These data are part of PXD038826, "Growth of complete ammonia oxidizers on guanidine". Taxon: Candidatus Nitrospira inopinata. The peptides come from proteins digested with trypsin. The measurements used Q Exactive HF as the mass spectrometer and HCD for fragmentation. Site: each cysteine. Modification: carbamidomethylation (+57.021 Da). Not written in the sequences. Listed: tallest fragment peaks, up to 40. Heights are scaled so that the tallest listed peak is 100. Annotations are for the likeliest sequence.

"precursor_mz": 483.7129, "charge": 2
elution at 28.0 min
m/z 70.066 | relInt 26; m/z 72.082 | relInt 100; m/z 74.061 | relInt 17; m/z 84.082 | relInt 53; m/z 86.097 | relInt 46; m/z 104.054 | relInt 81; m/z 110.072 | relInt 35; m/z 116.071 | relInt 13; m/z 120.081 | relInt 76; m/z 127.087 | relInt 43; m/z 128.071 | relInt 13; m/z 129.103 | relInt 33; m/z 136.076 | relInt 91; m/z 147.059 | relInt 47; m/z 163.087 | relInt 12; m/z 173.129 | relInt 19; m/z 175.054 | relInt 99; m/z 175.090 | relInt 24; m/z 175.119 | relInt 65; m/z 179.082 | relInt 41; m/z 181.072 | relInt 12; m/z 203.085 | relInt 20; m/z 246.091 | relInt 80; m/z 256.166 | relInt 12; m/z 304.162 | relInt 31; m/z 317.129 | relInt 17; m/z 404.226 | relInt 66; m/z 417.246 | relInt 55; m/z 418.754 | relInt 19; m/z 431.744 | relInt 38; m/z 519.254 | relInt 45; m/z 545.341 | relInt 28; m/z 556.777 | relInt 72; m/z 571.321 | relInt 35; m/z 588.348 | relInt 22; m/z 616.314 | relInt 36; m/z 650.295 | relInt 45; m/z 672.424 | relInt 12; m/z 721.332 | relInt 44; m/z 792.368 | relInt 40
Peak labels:
74.061,imm(T)
104.054,imm(M)
147.059,a1
175.054,b1
175.119,y1
246.091,b2
317.129,b3
404.226,y4
519.254,y5
650.295,y6
721.332,y7
792.368,y8
Proposed sequence: (+43.01)-MAAMDGATR
Posterior probability: 0.90
Other possibilities: none found
Mods: carbamylation on the N-terminus
Molecular formula: C36H63N13O14S2
Theoretical neutral mass: 965.4059 Da
Precursor error: +5.5 ppm
Intensity explained: 39%
Backbone bonds with an ion: 6 of 8
Source protein: ATP synthase gamma chain (atpG, A0A0S4KUZ1)
Location: 248-256
Protein's organism: Candidatus Nitrospira
Observed mass: 965.411 Da
Order not shown by the fragments: G6-T8